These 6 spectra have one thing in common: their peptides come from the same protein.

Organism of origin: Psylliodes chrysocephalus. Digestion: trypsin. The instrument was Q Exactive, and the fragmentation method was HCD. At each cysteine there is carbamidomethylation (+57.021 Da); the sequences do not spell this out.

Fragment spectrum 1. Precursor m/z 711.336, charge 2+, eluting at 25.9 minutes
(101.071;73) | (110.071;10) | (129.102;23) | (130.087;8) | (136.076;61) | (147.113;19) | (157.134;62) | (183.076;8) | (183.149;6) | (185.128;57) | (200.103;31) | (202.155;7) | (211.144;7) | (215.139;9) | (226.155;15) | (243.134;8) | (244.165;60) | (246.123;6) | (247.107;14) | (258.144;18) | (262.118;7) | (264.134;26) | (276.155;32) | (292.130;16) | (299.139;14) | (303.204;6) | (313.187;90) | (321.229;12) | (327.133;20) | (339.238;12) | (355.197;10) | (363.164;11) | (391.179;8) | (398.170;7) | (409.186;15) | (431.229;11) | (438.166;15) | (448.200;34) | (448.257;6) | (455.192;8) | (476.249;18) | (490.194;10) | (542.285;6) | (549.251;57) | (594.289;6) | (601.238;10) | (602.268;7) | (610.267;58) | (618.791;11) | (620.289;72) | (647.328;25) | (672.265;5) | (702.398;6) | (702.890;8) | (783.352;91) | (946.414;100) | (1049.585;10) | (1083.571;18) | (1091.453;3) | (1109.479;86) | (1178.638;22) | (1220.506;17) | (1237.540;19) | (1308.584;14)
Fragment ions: 101.071 immonium Q, 129.102 y1-H2O, 130.087 y1-NH3, 136.076 immonium Y, 147.113 y1, 157.134 a2, 185.128 b2, 200.103 internal AQ, 258.144 y2-H2O, 264.134 internal QY-CO, 276.155 y2, 292.130 internal QY, 299.139 internal YY-CO, 313.187 b3, 327.133 internal YY, 363.164 internal AQY, 391.179 y3, 398.170 internal YYA, 448.200 y4, 448.257 a4, 455.192 internal QYY, 476.249 b4, 490.194 internal YYY, 549.251 y5, 610.267 y10-H2O++, 620.289 y6, 783.352 y7, 946.414 y8, 1109.479 y9, 1220.506 y10-NH3, 1237.540 y10, 1308.584 y11
Plausible peptides:
1. LAQYYYATGDEK (99%)

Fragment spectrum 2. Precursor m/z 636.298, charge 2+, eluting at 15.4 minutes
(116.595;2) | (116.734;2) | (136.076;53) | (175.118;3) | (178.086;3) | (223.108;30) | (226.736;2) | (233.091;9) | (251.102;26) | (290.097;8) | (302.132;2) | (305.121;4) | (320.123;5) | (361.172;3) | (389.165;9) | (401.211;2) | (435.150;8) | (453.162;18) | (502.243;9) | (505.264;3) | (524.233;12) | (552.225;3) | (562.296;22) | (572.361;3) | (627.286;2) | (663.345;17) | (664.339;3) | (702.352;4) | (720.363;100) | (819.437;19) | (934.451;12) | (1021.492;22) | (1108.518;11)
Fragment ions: 136.076 immonium Y, 175.118 y1, 223.108 a2, 233.091 b2-H2O, 251.102 b2, 290.097 internal SSD, 302.132 internal SDV, 320.123 b3-H2O, 389.165 internal SSDV, 401.211 y4-NH3, 435.150 b4-H2O, 453.162 b4, 502.243 y11-H2O++, 505.264 y5, 524.233 a5, 552.225 b5, 562.296 y6, 627.286 prec-H2O++, 663.345 y7, 702.352 y8-H2O, 720.363 y8, 819.437 y9, 934.451 y10, 1021.492 y11, 1108.518 y12
Plausible peptides:
1. YSSDVGTGSATAR (99%)

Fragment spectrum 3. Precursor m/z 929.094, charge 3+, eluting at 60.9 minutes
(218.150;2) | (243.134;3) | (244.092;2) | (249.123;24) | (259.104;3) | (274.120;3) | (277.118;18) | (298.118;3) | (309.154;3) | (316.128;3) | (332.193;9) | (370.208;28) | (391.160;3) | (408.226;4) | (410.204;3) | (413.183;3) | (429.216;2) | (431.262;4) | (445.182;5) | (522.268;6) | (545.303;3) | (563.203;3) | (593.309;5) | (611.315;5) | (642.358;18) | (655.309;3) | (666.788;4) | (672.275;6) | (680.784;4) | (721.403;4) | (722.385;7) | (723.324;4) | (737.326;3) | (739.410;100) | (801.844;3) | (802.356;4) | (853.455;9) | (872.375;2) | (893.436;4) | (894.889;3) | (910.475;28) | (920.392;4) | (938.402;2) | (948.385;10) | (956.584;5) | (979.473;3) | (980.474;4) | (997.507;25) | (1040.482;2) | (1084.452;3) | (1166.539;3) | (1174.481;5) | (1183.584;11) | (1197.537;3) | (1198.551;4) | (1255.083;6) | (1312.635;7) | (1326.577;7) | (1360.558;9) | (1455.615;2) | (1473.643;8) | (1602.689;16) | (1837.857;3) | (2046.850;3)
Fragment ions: 218.150 y2, 243.134 internal IE, 244.092 internal EN, 249.123 a2, 259.104 b2-H2O, 274.120 internal WS, 277.118 b2, 298.118 internal EW-H2O, 309.154 internal NPP, 316.128 internal EW, 332.193 y3, 370.208 y7++, 391.160 b3, 408.226 internal PPNV, 413.183 internal PEW, 429.216 internal EWI, 431.262 y4, 445.182 internal WSGN, 522.268 internal PPNVN, 545.303 y5, 593.309 internal PPNVNA, 642.358 y6, 655.309 internal PEWIE, 672.275 b11-NH3++, 680.784 b11++, 722.385 y7-NH3, 737.326 b12++, 739.410 y7, 801.844 b13++, 853.455 y8, 894.889 b14++, 910.475 y9, 920.392 a8, 938.402 b15++, 948.385 b8, 980.474 y10-NH3, 997.507 y10, 1174.481 b10, 1183.584 y11, 1255.083 y22++, 1312.635 y12, 1360.558 b11, 1473.643 b12, 1602.689 b13, 2046.850 b17
Plausible peptides:
1. FENGDFTHPEWIEWSGNPPNVNAK (99%)

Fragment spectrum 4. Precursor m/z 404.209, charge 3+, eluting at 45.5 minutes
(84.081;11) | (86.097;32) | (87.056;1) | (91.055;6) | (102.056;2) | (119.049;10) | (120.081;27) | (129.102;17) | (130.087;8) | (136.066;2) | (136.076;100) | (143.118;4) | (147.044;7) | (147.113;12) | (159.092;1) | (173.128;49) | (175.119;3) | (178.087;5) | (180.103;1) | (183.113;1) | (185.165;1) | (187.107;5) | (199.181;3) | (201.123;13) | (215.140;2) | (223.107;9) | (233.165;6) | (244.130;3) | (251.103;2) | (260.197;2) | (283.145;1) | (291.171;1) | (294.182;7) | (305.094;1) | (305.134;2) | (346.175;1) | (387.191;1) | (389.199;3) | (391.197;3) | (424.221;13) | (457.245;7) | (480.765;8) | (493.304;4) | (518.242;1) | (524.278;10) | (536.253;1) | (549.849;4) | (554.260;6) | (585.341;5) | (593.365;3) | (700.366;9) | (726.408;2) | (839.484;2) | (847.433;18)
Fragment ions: 84.081 immonium K-NH3, 86.097 immonium L/I, 120.081 immonium F, 129.102 y1-H2O, 130.087 y1-NH3, 136.076 immonium Y, 147.113 y1, 173.128 internal SL-CO, 183.113 internal SL-H2O, 201.123 internal SL, 223.107 a2, 244.130 internal DK, 251.103 b2, 294.182 y2, 346.175 b3-H2O, 391.197 internal FDK, 424.221 y6++, 457.245 y3, 480.765 y7++, 524.278 y8++, 554.260 internal FDKY, 585.341 y4, 700.366 y5, 847.433 y6
Plausible peptides:
1. YSLFDKYFK (99%)

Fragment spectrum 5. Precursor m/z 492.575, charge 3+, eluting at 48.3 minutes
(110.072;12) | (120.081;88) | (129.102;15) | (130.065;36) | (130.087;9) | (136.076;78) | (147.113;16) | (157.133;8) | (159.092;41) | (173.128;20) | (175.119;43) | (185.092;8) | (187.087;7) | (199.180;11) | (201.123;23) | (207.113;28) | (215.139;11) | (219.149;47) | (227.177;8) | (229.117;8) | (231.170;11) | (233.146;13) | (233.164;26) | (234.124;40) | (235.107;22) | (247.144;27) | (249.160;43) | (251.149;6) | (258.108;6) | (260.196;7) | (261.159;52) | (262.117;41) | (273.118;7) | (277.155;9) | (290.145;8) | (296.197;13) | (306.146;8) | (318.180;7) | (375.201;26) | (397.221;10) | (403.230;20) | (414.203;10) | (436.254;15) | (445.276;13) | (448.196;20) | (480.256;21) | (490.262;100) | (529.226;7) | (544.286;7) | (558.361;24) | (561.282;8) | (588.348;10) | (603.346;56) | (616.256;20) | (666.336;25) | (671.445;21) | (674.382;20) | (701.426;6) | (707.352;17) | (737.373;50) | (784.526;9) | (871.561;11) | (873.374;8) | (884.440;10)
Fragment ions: 159.092 immonium W, 175.119 y1, 185.092 b2, 273.118 y2-NH3, 290.145 y2, 403.230 y3, 414.203 b5, 490.262 y4, 529.226 internal PSAASD, 603.346 y5, 616.256 b7, 674.382 y6, 873.374 b9
Plausible peptides:
1. SPSAASDWAISLDR (99%)
Likely interfering peptide: LSIIIGQIK, 2+, precursor 492.83. Ions: 147.113 y1, 201.123 b2, 260.196 y2, 445.276 y4, 558.361 y5, 671.445 y6, 784.526 y7, 871.561 y8

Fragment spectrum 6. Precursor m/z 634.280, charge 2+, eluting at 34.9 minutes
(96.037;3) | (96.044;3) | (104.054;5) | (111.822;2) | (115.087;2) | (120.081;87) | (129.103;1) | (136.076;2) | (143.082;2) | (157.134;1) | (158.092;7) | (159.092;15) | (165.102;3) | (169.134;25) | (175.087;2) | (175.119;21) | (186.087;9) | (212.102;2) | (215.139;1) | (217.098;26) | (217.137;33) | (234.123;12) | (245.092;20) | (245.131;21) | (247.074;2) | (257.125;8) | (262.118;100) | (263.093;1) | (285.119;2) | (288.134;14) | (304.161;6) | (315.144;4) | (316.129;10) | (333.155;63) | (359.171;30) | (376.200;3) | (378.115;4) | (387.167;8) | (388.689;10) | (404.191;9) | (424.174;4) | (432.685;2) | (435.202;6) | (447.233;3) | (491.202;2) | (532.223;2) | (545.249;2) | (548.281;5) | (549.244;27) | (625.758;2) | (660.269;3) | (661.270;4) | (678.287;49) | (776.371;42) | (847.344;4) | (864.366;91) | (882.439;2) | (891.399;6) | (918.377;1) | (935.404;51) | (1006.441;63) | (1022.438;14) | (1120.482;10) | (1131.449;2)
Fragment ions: 104.054 immonium M, 115.087 internal AA-CO, 120.081 immonium F, 143.082 internal AA, 158.092 y1-NH3, 159.092 immonium W, 175.119 y1, 186.087 internal NA, 234.123 a2, 245.092 b2-NH3, 257.125 internal NAA, 262.118 b2, 304.161 y2, 315.144 b3-H2O, 316.129 b3-NH3, 333.155 b3, 376.200 a4, 387.167 b4-NH3, 404.191 b4, 424.174 y6-NH3++, 432.685 y6++, 435.202 y3, 532.223 y4-NH3, 549.244 y4, 678.287 y5, 847.344 y6-NH3, 864.366 y6, 918.377 y7-NH3, 935.404 y7, 1006.441 y8, 1120.482 y9
Plausible peptides:
1. FNAAWENMER (99%)
Likely interfering peptide: LMMDPMTGTNR, 2+, precursor 633.79. Ions: 245.131 b2, 447.233 y4, 491.202 b4, 548.281 y5, 776.371 y7, 891.399 y8, 1022.438 y9

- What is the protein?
  Glycoside hydrolase family protein 48 (PSYICH_LOCUS4914, A0A9P0CRY6).

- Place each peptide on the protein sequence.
  FNAAWENMER (91-100), YSLFDKYFK (289-297), SPSAASDWAISLDR (367-380), LAQYYYATGDEK (449-460), FENGDFTHPEWIEWSGNPPNVNAK (478-501), YSSDVGTGSATAR (505-517).

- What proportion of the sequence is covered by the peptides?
  Coverage by residue: 82 of 642 (13%).